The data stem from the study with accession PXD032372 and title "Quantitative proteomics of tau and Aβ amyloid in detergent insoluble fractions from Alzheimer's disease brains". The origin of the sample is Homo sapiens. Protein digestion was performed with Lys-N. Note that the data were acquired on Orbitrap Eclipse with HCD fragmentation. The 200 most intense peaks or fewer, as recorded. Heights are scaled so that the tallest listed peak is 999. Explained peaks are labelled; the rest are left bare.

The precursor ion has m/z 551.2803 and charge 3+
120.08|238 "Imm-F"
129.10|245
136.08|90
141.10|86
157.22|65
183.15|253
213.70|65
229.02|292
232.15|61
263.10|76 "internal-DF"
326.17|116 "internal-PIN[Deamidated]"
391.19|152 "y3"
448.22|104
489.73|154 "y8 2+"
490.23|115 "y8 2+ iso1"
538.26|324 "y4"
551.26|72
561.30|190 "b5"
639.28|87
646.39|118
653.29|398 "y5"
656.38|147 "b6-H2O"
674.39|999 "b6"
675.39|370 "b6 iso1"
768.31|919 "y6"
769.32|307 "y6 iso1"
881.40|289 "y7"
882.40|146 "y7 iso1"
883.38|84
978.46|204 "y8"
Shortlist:
  KFVEGLPIN[Deamidated]DFSRE: confident
Modifications: deamidation on N9; Theoretical neutral mass: 1650.8253 Da; Error: -3.8 ppm; Cleavages seen: 7 of 13; Protein match: Malate dehydrogenase, cytoplasmic (MDH1, P40925); Protein positions: 298-311; Observed mass: 1650.819 Da; Residues the ladder does not order: K1-G5, S12-E14